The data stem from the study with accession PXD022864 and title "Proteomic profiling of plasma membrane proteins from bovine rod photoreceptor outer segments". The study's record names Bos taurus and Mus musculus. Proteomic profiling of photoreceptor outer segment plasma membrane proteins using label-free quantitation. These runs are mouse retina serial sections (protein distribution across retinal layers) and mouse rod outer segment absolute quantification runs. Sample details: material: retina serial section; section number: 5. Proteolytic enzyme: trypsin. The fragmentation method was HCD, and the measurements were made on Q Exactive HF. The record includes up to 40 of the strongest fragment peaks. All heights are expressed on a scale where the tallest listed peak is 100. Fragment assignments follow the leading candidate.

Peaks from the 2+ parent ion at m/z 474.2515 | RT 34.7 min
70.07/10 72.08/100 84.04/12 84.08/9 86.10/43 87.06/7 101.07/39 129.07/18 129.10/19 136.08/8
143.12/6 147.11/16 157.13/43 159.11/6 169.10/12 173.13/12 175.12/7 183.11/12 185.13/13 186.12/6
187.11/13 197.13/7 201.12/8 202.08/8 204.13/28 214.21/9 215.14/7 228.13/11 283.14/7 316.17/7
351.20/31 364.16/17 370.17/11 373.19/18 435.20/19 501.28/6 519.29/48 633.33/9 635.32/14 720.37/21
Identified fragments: 147.11: y1; 204.13: y2; 351.20: y3; 519.29: y5; 633.33: y6; 720.37: y7; 129.07: b2; 228.13: b3; 129.10: y1-H2O; 186.12: y2-H2O; 187.11: y2-NH3; 101.07: a2; 169.10: internal-PA; 202.08: internal-SN; 283.14: internal-NPA; 316.17: internal-PAF; 370.17: internal-SNPA; 373.19: internal-PAFG; 70.07: Imm-P; 72.08: Imm-V; 84.08: Imm-K-NH3; 87.06: Imm-N
Likeliest peptide: GAVSNPAFGK
Estimated confidence: 0.99
Next best: none in contention
Calculated mass: 946.4872 Da; Precursor mass error: +1.3 ppm; From protein: Solute carrier organic anion transporter family member 4A1 (Slco4a1, Q8K078); Position in protein: 360-369; Taxon: Mus musculus; Neutral mass: 946.488 Da; Residues whose order the peaks leave open: G1-A2, P6-A7